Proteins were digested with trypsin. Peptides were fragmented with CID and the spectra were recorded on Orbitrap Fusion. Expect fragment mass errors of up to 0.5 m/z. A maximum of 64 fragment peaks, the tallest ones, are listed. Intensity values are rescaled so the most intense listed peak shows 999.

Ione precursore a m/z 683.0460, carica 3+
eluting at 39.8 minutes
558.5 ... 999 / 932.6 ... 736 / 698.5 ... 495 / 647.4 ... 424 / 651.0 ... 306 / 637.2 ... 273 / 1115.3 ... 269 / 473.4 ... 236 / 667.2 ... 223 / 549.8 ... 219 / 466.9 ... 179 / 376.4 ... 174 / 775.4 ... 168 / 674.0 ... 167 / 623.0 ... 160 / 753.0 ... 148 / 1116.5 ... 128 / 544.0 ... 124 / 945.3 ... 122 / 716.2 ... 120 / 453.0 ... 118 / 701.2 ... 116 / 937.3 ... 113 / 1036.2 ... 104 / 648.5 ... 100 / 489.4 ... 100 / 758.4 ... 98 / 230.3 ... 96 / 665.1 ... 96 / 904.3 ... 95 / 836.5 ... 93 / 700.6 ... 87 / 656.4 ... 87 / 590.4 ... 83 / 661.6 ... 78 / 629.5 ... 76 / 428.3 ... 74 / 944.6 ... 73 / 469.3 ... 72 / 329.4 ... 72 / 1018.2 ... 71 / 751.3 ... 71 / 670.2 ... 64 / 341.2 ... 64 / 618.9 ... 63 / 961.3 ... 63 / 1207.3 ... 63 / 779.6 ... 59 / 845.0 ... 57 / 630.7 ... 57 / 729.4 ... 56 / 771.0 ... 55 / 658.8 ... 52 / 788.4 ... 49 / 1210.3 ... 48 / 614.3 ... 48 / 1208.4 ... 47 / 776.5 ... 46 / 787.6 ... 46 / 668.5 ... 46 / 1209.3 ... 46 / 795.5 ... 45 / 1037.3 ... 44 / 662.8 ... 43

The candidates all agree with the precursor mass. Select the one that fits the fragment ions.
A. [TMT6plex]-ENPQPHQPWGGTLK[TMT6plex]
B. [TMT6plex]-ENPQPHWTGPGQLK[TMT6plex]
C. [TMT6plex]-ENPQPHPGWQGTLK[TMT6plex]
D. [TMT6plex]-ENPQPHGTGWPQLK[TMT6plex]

Option C, [TMT6plex]-ENPQPHPGWQGTLK[TMT6plex]. For the b and y ions, the match counts are 17 for A, 15 for B, 22 for C and 15 for D.

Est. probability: 0.99
Annotated peaks: y8^2 = 558.5, b6 = 932.6, b4 = 698.5, y4 = 647.4, b9^2 = 637.2, b2 = 473.4, b6^2 = 466.9, y1 = 376.4, y5 = 775.4, b8^2 = 544.0, b10^2 = 701.2, y4 M+1 = 648.5, y2 = 489.4, y3 = 590.4, y4-H2O = 629.5, y6-NH3 = 944.6, y13^2 = 845.0, b11^2 = 729.4, b12-H2O^2 = 771.0, y12^2 = 788.4, y5 M+1 = 776.5, b5 = 795.5